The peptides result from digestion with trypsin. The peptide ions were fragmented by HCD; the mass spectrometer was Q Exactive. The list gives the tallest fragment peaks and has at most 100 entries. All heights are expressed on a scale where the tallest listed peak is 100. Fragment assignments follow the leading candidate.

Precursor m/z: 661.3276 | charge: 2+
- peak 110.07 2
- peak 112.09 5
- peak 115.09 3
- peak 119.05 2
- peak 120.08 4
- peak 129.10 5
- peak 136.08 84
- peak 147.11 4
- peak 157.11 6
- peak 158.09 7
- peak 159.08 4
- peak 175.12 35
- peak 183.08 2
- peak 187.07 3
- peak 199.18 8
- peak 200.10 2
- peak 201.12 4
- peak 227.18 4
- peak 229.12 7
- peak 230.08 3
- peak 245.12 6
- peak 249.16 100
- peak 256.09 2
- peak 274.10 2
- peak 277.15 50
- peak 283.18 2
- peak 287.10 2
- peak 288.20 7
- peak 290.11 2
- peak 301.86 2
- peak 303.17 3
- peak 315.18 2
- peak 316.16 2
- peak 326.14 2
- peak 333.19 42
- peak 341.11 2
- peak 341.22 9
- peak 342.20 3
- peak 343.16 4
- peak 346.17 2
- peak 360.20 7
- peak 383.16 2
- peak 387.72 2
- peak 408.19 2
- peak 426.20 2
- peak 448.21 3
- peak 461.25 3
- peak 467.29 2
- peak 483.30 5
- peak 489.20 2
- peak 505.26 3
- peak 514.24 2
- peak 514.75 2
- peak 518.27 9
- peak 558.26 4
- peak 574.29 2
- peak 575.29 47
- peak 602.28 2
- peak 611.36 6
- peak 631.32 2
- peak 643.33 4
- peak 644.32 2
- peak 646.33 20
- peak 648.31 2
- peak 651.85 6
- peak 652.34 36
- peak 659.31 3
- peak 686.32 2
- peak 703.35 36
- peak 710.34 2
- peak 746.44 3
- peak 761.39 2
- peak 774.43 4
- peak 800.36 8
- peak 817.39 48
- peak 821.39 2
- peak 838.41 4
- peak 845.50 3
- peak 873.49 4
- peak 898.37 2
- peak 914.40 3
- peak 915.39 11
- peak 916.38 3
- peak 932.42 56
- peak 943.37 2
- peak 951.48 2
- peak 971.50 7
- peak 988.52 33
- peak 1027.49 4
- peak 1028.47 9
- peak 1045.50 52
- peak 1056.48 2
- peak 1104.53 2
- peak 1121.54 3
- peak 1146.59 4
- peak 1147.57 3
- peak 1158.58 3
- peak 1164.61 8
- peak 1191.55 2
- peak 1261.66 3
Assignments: 249.16 a2; 136.08 imm(Y); 932.42 y10; 1045.50 y11; 277.15 b2; 817.39 y9; 575.29 y6; 703.35 y8; 175.12 y1; 646.33 y7; 915.39 y10-NH3; 1028.47 y11-NH3; 518.27 y5; 199.18 int. LL-CO; 800.36 y9-NH3; 360.20 y3; 229.12 int. LD; 158.09 y1-NH3; 157.11 y1-H2O; 112.09 imm(R-NH3); 558.26 y6-NH3; 159.08 int. GT; 201.12 int. LD-CO; 343.16 int. LDN; 1027.49 y11-H2O; 227.18 int. LL; 303.17 y2; 505.26 b4; 461.25 y4; 659.31 b6-NH3; 914.40 y10-H2O; 230.08 int. DN; 1158.58 y12; 342.20 int. LLD; 686.32 y8-NH3; 287.10 int. DNG; 602.28 b5-NH3
ID: YLLDNGAGGTGQR
Est. probability: 99%
Alternatives: none
PTMs: none | Molecular formula: C55H88N18O20 | Calculated mass: 1320.6422 Da | Mass error: -1.2 ppm | Intensity explained: 69% | Bonds covered: 12 of 12 | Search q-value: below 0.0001 | Residues whose order the peaks leave open: none